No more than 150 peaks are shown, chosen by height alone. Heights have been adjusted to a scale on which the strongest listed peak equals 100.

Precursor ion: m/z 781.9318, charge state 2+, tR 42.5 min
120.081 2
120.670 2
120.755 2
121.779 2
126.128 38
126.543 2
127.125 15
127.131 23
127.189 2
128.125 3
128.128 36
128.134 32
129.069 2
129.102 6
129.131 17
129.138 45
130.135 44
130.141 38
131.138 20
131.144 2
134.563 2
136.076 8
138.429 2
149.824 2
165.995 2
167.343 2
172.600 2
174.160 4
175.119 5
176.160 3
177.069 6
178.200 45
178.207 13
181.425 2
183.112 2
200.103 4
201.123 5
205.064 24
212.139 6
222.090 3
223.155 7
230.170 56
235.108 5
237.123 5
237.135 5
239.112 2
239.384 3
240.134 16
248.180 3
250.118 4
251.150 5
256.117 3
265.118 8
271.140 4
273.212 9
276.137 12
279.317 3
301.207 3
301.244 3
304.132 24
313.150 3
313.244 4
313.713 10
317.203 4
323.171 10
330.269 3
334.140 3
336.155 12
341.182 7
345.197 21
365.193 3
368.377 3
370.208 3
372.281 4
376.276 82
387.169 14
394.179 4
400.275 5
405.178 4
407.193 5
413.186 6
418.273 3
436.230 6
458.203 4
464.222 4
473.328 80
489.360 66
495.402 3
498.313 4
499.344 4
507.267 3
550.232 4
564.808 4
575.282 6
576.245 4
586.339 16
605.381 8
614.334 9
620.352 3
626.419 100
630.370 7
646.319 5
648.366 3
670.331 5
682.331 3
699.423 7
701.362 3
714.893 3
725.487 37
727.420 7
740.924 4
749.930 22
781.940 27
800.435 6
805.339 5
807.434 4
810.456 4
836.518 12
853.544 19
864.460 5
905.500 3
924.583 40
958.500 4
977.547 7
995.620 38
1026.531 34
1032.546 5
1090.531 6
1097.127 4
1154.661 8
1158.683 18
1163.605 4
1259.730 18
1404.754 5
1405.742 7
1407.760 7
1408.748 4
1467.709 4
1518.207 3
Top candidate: M(+15.99)GVTYAAQVHLK(+229.16), probability 99%
Modified residues: oxidation on M1 and a TMT 6/10/11-plex tag on K12; Elemental formula: C67[13C]4H116N17[15N]O19S; Precursor mass error: +0.1 ppm; Explained intensity: 65%; Bond coverage: 10 of 11; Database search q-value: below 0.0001; Protein: Sarcosine dehydrogenase, mitochondrial (Sardh, Q99LB7); Protein positions: 894-905; Protein's organism: Mus musculus; Residues whose order the peaks leave open: M1-G2
Peak annotations: 126.128 (tag reporter), 127.125 (tag reporter), 127.131 (tag reporter), 128.125 (tag reporter), 128.128 (tag reporter), 128.134 (tag reporter), 129.131 (tag reporter), 129.138 (tag reporter), 130.135 (tag reporter), 130.141 (tag reporter), 131.138 (tag reporter), 131.144 (tag reporter), 136.076 (Y immonium), 177.069 (a2), 183.112 (internal-VT-H2O), 200.103 (internal-AQ), 201.123 (internal-VT), 205.064 (b2), 223.155 (internal-HL-CO), 230.170 (cleaved tag), 235.108 (internal-YA), 237.123 (internal-TY-CO), 237.135 (internal-VH), 240.134 (b3-CH4SO), 251.150 (internal-HL), 265.118 (internal-TY), 271.140 (internal-AAQ), 276.137 (a3), 304.132 (b3), 336.155 (internal-TYA), 341.182 (b4-CH4SO), 365.193 (internal-QVH), 370.208 (internal-AAQV), 376.276 (y1), 387.169 (b4-H2O), 405.178 (b4), 407.193 (internal-TYAA), 436.230 (internal-AQVH), 489.360 (y2), 498.313 (y7++), 550.232 (b5-H2O), 575.282 (b6-CH4SO), 626.419 (y3), 630.370 (y9++), 646.319 (b7-CH4SO), 725.487 (y4), 749.930 (p-CH4SO++), 836.518 (y5-NH3), 853.544 (y5), 924.583 (y6), 995.620 (y7), 1158.683 (y8), 1259.730 (y9)

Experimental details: Derived from Mus musculus. Recorded for this sample: run type: fraction series; material: liver; genotype: Hlcs floxed; time: 24 h fasted; tmt mix: eGFP-injected control and iCre-injected Hlcs liver knockout; fraction: 14. Peptides were produced with trypsin as the protease. Measured on Orbitrap Fusion Lumos (HCD).